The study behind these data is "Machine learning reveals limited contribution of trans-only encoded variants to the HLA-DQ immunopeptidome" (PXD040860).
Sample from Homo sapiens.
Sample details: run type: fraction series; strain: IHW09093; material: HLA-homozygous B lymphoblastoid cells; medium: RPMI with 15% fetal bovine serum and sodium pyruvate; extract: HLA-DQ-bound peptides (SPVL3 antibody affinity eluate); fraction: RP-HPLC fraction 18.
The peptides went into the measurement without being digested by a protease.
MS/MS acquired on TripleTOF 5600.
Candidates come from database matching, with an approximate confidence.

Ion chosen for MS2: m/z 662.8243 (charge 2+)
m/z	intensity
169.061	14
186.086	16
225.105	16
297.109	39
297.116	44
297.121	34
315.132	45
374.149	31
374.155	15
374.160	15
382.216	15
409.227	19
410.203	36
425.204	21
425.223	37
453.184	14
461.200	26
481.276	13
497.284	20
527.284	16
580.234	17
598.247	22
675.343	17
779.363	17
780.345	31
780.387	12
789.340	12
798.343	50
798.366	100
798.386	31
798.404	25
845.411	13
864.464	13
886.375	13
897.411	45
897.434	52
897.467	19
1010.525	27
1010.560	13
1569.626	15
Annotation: 374.155 y3 +PEE; 461.200 y4 +S; 598.247 y5 +H; 798.366 y7 +SI; 897.434 y8 +V; 1010.525 y9 +L; 315.132 b3 +EGQ; 527.284 b5 +LV; 864.464 b8 +SIH; 580.234 y5-H2O; 780.345 y7-H2O; 169.061 b2-H2O; 297.121 b3-H2O; 410.203 b4-H2O; 186.086 GQ internal; 425.223 SIHS internal
Top hit: EGQLVSIHSPEE
Confidence: near certain
Mass error: +2.6 ppm
Backbone bonds with an ion: 6 of 11
From protein: Low affinity immunoglobulin epsilon Fc receptor (FCER2, P06734)
Organism: Homo sapiens
Measured neutral mass: 1323.634 Da
Order not fixed by the main ion series: E1-Q3, S6-I7, P10-E12